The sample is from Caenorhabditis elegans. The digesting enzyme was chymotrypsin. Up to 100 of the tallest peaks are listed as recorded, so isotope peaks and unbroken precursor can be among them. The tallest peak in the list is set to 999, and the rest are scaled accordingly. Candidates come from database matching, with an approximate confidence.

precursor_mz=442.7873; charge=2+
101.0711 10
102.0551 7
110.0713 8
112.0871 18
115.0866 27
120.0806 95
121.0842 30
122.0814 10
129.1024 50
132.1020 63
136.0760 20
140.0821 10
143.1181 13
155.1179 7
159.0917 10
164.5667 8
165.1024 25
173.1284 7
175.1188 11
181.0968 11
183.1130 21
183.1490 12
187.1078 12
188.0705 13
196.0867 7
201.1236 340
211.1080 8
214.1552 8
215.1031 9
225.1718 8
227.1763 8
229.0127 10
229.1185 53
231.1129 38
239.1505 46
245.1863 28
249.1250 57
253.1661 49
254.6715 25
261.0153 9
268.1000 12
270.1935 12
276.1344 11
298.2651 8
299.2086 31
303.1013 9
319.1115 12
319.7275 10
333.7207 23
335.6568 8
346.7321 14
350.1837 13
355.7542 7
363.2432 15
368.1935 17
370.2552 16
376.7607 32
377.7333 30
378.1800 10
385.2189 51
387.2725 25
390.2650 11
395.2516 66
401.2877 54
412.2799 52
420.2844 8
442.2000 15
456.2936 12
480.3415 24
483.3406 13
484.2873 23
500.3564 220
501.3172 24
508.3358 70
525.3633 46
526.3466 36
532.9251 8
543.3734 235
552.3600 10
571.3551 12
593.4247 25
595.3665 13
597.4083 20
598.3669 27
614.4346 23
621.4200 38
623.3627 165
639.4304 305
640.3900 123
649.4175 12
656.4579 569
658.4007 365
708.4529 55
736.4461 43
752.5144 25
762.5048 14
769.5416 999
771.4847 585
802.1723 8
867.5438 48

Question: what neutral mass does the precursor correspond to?
Computed: 883.560 Da. Method: (m/z − 1.00728) × 2.

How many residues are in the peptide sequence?
7 residues.

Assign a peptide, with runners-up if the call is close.
1) DLRVRIL - confident

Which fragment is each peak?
{"112.0871": "immonium R-17", "132.1020": "y(1)", "201.1236": "a(2)", "211.1080": "b(2)-18", "227.1763": "y(2)-18", "229.1185": "b(2)", "245.1863": "y(2)", "270.1935": "internal-LR", "368.1935": "b(3)-17", "376.7607": "y(6)-17^2", "385.2189": "b(3)", "401.2877": "y(3)", "412.2799": "internal-RVR", "456.2936": "a(4)", "484.2873": "b(4)", "500.3564": "y(4)", "525.3633": "internal-LRVR", "623.3627": "b(5)-17", "639.4304": "y(5)-17", "640.3900": "b(5)", "656.4579": "y(5)", "736.4461": "b(6)-17", "752.5144": "y(6)-17", "769.5416": "y(6)"}

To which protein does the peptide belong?
Galectin (lec-5, G5EFI4), residues 129 to 135.

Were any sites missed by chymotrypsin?
1 found, after L2.